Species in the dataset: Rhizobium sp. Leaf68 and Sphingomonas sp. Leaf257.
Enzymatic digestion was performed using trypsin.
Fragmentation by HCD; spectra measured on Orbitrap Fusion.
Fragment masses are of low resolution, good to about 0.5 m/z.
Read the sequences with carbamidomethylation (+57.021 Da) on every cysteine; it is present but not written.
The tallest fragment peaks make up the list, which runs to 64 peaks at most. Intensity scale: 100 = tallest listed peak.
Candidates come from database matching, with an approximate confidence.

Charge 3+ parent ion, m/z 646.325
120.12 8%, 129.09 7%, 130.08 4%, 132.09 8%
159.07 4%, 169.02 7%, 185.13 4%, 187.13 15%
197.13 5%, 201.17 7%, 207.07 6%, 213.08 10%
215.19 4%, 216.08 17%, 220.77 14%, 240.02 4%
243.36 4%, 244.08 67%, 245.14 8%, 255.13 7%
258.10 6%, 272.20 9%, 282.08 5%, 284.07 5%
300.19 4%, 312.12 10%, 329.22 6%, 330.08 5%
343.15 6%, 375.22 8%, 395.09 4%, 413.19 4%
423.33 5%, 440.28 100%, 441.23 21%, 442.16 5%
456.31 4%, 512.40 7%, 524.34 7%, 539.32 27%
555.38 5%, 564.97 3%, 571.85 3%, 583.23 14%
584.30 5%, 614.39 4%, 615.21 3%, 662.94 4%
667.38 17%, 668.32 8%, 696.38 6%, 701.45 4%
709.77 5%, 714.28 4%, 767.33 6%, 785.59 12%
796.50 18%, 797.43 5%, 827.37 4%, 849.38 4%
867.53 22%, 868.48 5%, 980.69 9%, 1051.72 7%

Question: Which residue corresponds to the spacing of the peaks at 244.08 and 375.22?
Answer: The gap comes to 131.14. The residue that fits is methionine (M), residue mass 131.04.

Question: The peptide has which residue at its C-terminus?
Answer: R, arginine.

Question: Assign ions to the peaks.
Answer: 272.20 y2 | 343.15 y3 | 440.28 y4 | 220.77 y4(2+) | 539.32 y5 | 667.38 y6 | 796.50 y7 | 867.53 y8 | 980.69 y9 | 1051.72 y10 | 244.08 b2 | 375.22 b3 | 423.33 y4-NH3 | 216.08 a2 | 159.07 immonium W | 441.23 y4 13C

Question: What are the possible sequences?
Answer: GWMPDVEAALAEQVPAPR
Posterior probability: 99%
Next best: none

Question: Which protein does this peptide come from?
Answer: Glutamate dehydrogenase (SB4_11850, A0A147ISF8, Sphingomonas sanguinis), residues 443 to 460 (shared; other genes: 4).

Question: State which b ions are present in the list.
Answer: b2 and b3.